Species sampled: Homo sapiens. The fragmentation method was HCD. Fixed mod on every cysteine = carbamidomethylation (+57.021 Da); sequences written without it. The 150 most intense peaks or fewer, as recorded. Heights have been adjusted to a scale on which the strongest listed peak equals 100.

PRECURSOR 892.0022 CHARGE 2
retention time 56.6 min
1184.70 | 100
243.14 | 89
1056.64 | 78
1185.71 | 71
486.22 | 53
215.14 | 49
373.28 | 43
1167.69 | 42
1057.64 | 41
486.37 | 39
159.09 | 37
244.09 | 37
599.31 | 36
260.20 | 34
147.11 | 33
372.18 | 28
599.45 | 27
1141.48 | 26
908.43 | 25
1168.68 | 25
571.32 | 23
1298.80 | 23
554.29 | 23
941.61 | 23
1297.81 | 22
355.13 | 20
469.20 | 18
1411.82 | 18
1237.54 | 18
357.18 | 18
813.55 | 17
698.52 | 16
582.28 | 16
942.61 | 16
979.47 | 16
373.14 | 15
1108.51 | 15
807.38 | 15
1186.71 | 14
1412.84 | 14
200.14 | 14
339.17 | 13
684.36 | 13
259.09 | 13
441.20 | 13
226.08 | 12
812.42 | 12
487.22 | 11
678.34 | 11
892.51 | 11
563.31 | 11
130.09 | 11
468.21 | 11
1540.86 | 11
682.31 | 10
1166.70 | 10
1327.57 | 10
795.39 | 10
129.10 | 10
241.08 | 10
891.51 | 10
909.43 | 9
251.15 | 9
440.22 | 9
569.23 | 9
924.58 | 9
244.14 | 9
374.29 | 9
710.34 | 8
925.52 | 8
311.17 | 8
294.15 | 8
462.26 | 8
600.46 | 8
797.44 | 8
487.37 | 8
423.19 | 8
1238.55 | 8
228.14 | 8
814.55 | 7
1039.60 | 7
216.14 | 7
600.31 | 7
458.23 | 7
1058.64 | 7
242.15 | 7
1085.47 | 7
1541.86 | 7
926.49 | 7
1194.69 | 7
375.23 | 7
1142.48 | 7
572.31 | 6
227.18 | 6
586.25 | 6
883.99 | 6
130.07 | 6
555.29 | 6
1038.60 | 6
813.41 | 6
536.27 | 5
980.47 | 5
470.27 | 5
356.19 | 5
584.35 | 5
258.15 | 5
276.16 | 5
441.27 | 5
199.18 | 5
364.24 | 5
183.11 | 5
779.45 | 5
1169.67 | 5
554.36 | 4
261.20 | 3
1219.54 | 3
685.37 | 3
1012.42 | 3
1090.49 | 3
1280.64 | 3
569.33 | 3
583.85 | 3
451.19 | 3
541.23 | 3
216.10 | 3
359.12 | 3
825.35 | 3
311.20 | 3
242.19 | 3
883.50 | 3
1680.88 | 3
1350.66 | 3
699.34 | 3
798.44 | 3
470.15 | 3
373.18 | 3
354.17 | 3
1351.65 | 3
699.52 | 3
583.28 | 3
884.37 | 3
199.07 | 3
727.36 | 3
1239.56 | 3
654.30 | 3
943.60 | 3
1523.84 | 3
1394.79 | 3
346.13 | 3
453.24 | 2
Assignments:
1184.70	y10
243.14	b2
1056.64	y9
1185.71	y10 M+1
486.22	b4
215.14	a2
373.28	y3
1057.64	y9 M+1
486.37	y4
244.09	int. EN
599.31	b5
260.20	y2
147.11	y1
372.18	b3
599.45	y5
941.61	y8
355.13	int. EEN-H2O
469.20	b4-NH3
1411.82	y12
357.18	int. ENI
813.55	y7
698.52	y6
582.28	b5-NH3
942.61	y8 M+1
373.14	int. EEN
1186.71	y10 M+2
200.14	int. NI-CO
339.17	int. ENI-H2O
259.09	int. EE
226.08	int. EN-H2O
130.09	y1-NH3
468.21	b4-H2O
1540.86	y13
129.10	y1-H2O
241.08	int. EE-H2O
924.58	y8-NH3
244.14	b2 M+1
374.29	y3 M+1
710.34	b6-NH3
600.46	y5 M+1
487.37	y4 M+1
228.14	int. NI
814.55	y7 M+1
216.14	a2 M+1
458.23	a4
1058.64	y9 M+2
242.15	int. IQ
1085.47	b9
1541.86	y13 M+1
227.18	int. LL
356.19	int. NIQ
441.27	int. DVLL
199.18	int. LL-CO
261.20	y2 M+1
583.85	y10-H2O 2+
216.10	int. EN-CO
359.12	int. DQD
242.19	y2-H2O
373.18	b3 M+1
354.17	b3-H2O
699.52	y6 M+1
943.60	y8 M+2
1523.84	y13-NH3
Putative peptide: LEENIQDQDVLLLIK, probability 0.99
Modifications: none
Calculated monoisotopic mass: 1781.9775 Da
Matched intensity: 61%
Taxon: Homo sapiens
Precursor neutral mass: 1781.990 Da
Order not fixed by the main ion series: L1-E2